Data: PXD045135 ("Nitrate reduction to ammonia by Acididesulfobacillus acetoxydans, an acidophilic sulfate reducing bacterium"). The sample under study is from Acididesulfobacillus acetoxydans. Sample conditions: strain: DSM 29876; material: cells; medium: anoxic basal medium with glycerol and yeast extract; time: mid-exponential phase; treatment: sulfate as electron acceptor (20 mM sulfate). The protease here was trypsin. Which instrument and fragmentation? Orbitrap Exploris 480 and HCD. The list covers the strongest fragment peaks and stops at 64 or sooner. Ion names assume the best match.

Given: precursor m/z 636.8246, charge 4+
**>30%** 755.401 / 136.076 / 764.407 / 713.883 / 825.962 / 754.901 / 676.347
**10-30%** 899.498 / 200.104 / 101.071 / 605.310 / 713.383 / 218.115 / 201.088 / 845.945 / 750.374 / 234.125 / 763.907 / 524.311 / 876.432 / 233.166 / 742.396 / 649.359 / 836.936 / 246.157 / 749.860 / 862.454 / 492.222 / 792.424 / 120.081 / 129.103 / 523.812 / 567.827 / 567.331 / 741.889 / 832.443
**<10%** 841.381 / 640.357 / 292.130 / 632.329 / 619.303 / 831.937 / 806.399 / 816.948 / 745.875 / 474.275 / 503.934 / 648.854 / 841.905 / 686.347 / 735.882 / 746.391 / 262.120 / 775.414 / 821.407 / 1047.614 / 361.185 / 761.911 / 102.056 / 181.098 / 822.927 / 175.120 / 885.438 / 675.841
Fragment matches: imm(Q) at 101.071, imm(E) at 102.056, imm(F) at 120.081, y1+ at 175.120, y3++ at 181.098, a2+ at 234.125, y2+ at 246.157, b2+ at 262.120, y3+ at 361.185, y4+ at 492.222, y5+ at 605.310, precursor-H2O++++ at 632.329, y6+ at 676.347, b14++ at 749.860, y7+ at 775.414, b15++ at 806.399, b16++ at 841.905, y8+ at 862.454, b17-H2O++ at 876.432, b17++ at 885.438
Peptide matches:
#1 NFPNREGSKPGEGQIASVALMDAR (confidence 90%)
PTMs: none; Share of listed intensity explained: 21%; Cleavages seen: 11 of 23; Source protein: 3-isopropylmalate dehydratase (DEACI_0558, A0A8S0XX40); Protein positions: 481-504; Observed mass: 2543.269 Da